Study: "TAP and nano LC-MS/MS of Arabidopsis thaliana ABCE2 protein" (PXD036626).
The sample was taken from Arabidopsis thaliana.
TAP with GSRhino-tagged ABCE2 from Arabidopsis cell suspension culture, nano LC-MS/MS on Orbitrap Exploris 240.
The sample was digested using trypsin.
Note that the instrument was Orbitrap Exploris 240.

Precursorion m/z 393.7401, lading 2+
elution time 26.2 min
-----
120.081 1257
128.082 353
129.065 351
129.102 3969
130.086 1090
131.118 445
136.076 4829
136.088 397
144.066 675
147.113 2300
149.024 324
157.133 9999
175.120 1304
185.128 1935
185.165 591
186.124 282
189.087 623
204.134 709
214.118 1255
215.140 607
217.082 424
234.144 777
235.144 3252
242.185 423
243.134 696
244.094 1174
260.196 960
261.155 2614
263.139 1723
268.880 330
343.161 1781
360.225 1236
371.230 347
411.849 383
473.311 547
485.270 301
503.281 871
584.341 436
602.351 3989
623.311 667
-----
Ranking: {"AIELVGGK": "65%", "ALVNELK": "30%"}
Measured neutral mass: 785.466 Da
Annotated peaks, assuming the first: y1-H2O+ = 129.102 | y1-NH3+ = 130.086 | y1+ = 147.113 | a2+ = 157.133 | b2+ = 185.128 | y2-H2O+ = 186.124 | y2+ = 204.134 | int. VGG = 214.118 | int. IE-CO = 215.140 | int. IE = 243.134 | y3+ = 261.155 | y4+ = 360.225 | y5+ = 473.311 | y6-H2O+ = 584.341 | y6+ = 602.351